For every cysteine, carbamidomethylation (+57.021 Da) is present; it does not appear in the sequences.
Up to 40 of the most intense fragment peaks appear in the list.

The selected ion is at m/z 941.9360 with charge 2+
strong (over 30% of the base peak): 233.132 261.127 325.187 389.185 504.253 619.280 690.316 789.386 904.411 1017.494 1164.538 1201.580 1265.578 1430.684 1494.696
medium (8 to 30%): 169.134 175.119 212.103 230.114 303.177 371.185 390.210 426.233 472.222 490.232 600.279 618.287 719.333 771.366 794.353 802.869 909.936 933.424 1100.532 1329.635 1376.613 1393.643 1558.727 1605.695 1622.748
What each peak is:
y1 +R: 175.119
y3 +GA: 303.177
y4 +S: 390.210
y5 +N: 504.253
y6 +D: 619.280
y7 +A: 690.316
y8 +V: 789.386
y9 +D: 904.411
y10 +L: 1017.494
y11 +M(ox): 1164.538
y12 +T: 1265.578
y13 +Q: 1393.643
y14 +T: 1494.696
y15 +Q: 1622.748
b2 +M(ox)I: 261.127
b3 +Q: 389.185
b4 +T: 490.232
b5 +Q: 618.287
b6 +T: 719.333
y11-CH4SO: 1100.532
y12-CH4SO: 1201.580
y13-CH4SO: 1329.635
y13-NH3: 1376.613
y14-CH4SO: 1430.684
y15-H2O++: 802.869
b3-CH4SO: 325.187
b4-CH4SO: 426.233
b4-H2O: 472.222
b5-H2O: 600.279
a2: 233.132
p-CH4SO++: 909.936
p-NH3++: 933.424
int(QT-H2O): 212.103
int(QT): 230.114
Proposed sequence: M(ox)IQTQTM(ox)LDVADNSGAR
Match confidence: near certain
Elemental formula: C74H127N23O30S2 | Precursor mass error: +0.7 ppm | Cleavages seen: 14 of 16 | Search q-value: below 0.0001 | Order taken from the database: M1-I2, G15-A16

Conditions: The protease here was trypsin. Instrument: Q Exactive HF-X; fragmentation: HCD.